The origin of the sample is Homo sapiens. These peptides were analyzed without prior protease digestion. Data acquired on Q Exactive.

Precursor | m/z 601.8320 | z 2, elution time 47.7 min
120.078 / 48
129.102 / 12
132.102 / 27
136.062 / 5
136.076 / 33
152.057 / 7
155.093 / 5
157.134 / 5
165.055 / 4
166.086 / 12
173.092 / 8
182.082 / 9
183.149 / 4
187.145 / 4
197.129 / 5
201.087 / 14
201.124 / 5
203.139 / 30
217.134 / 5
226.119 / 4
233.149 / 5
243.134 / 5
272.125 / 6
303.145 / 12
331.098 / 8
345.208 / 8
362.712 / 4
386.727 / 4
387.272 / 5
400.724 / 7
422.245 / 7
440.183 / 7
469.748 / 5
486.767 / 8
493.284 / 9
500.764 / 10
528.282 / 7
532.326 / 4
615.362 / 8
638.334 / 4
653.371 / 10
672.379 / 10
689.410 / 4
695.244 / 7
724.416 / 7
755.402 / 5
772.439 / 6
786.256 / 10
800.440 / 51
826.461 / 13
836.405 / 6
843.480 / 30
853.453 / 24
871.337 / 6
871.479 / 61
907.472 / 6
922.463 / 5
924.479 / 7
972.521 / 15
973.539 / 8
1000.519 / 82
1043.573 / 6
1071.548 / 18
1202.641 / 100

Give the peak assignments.
132.102: y1; 203.139: y2; 615.362: b5; 672.379: b6; 800.440: b7; 400.724: b7^2+; 871.479: b8; 1000.519: b9; 500.764: b9^2+; 1071.548: b10; 217.134: a2; 843.480: a8; 972.521: a9; 173.092: int AE-28; 201.087: int AE; 272.125: int AEA; 653.371: int PRTLGQ

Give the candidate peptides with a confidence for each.
  FPRTLGQAEAL (99%)